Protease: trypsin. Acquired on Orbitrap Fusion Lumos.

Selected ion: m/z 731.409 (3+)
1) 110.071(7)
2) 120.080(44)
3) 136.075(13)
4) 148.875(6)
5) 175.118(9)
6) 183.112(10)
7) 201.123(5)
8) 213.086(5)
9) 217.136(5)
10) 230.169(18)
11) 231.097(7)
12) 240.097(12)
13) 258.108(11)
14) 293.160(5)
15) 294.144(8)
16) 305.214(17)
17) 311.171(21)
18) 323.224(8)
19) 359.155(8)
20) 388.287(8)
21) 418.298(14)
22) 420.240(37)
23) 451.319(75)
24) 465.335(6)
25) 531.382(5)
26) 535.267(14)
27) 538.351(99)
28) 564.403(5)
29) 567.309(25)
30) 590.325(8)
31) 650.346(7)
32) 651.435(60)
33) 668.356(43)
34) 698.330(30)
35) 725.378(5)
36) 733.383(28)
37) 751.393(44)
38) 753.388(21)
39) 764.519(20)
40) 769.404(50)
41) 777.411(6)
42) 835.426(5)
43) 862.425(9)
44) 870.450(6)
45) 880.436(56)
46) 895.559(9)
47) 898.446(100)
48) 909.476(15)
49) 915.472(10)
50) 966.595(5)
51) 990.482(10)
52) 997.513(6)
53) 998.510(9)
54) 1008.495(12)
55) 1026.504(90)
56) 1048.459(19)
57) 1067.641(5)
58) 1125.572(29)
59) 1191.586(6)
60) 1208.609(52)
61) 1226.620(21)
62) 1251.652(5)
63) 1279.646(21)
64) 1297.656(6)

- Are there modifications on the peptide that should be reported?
  Yes - a TMTpro tag on the N-terminus, deamidation on N1 and a TMTpro tag on K14.

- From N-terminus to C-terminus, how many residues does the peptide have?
  Residues: 14.

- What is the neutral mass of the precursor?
  Using (m/z − 1.00728) × 3, the mass is 2191.205 Da.

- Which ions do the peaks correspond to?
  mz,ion
451.319,y1 +K[+304.2071]
538.351,y2 +S
651.435,y3 +L
764.519,y4 +L
895.559,y5 +M
966.595,y6 +A
1067.641,y7 +T
420.240,b1 +[+304.2071]-N[+0.9840]
567.309,b2 +F
668.356,b3 +T
769.404,b4 +T
898.446,b5 +E
1026.504,b6 +Q
1125.572,b7 +V
1226.620,b8 +T
1297.656,b9 +A
650.346,b3-H2O
751.393,b4-H2O
880.436,b5-H2O
1008.495,b6-H2O
1208.609,b8-H2O
1279.646,b9-H2O
870.450,a5
998.510,a6
183.112,internal VT-H2O
201.123,internal VT
213.086,internal TE-H2O
231.097,internal TE
240.097,internal EQ-H2O
258.108,internal EQ
359.155,internal TEQ
120.080,imm(F)
305.214,whole tag

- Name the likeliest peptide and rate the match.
  [+304.2071]-N[+0.9840]FTTEQVTAMLLSK[+304.2071], near certain, 99%

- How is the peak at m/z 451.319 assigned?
  At m/z 451.319: y1, corresponding to the last residue (K), charge 1+.

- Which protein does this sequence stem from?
  Heat shock 70 kDa protein 4 (Hspa4, Q61316), residues 111 to 124.

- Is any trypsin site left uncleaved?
  Missed cleavages: none.

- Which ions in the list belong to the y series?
  y1, y2, y3, y4, y5, y6 and y7.